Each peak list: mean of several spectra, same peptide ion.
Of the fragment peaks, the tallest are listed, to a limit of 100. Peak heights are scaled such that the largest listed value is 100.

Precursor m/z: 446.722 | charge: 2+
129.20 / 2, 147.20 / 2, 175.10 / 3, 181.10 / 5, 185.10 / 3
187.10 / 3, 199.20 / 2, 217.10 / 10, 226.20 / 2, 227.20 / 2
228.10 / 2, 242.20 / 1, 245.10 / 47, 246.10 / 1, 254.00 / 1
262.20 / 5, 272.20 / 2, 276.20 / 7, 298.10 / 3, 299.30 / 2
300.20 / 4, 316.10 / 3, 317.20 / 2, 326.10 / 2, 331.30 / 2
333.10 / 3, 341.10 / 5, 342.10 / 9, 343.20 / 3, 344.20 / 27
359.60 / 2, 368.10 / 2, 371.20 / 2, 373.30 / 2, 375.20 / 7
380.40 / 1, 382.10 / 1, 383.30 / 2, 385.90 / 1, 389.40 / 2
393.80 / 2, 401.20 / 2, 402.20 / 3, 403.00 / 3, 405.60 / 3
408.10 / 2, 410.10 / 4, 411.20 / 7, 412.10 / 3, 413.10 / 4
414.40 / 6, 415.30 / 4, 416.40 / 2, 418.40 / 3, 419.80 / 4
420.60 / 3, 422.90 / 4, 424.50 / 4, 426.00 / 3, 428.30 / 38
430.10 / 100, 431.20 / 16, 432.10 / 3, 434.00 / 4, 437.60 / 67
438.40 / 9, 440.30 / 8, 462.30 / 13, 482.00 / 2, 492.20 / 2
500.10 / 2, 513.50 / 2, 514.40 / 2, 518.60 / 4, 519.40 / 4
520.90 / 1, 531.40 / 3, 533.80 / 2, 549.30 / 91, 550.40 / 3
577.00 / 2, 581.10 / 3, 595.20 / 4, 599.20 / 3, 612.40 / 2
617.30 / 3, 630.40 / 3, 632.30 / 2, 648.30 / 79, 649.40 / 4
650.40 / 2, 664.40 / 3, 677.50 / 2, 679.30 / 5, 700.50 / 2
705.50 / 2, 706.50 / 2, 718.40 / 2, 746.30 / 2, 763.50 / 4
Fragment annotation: 175.10 -> y_1, 276.20 -> y_2, 375.20 -> y_3, 462.30 -> y_4, 549.30 -> y_5, 648.30 -> y_6, 245.10 -> b_2, 344.20 -> b_3, 431.20 -> b_4, 617.30 -> b_6, 718.40 -> b_7, 630.40 -> y_6-H2O, 326.10 -> b_3-H2O, 217.10 -> a_2, 437.60 -> precursor-H2O(2+), 432.10 -> b_4 M+1, 550.40 -> y_5 M+1, 649.40 -> y_6 M+1
Candidate: DEVSSVTR 99%
Chemical formula: C35H61N11O16; Calculated monoisotopic mass: 891.4298 Da; Source protein: Putative enoyl reductase C646.07c (SPBC646.07c, O94511); Location: 32-39; Residues whose order the peaks leave open: D1-E2

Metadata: The sample comes from Schizosaccharomyces pombe. The experiment used CID for fragmentation. Expect fragment mass errors of up to 0.5 m/z.